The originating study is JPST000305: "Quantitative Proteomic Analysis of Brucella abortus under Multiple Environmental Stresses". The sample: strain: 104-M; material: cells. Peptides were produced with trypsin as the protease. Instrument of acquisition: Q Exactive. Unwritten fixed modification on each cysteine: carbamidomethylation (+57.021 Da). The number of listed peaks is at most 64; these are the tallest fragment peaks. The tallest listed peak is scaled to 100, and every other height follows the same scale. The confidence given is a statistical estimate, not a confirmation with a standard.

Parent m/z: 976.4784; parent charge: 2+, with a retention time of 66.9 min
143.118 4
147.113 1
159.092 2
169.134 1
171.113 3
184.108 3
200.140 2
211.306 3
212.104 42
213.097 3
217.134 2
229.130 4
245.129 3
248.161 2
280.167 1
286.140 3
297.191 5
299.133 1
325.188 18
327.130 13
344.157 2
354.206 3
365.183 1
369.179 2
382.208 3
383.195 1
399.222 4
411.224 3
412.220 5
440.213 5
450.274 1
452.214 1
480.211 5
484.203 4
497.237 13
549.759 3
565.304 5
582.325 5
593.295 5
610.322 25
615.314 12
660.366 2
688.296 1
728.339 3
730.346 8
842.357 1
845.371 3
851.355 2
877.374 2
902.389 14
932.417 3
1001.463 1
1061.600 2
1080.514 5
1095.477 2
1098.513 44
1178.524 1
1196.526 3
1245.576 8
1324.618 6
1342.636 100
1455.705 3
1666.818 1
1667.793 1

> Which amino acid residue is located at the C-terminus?
Lysine, written K.

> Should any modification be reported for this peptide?
Nope.

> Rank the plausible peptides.
#1 GIDPNIPFPVGDDGFYTK [0.99]

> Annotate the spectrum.
a2+	143.118
y1+	147.113
b2+	171.113
internal PN-CO	184.108
internal PN	212.104
internal PF-CO	217.134
internal PF	245.129
y2+	248.161
b3+	286.140
internal PNI	325.188
internal DPN	327.130
b4-H2O+	365.183
internal PVGD	369.179
b4+	383.195
y3+	411.224
internal IDPN	440.213
b5-NH3+	480.211
internal PVGDD	484.203
b5+	497.237
y10++	549.759
a6+	582.325
b6-NH3+	593.295
b6+	610.322
y5+	615.314
y6+	730.346
y7+	845.371
y8+	902.389
y9+	1001.463
y10-H2O+	1080.514
y10+	1098.513
y11+	1245.576
y12-H2O+	1324.618
y12+	1342.636
y13+	1455.705
y15+	1666.818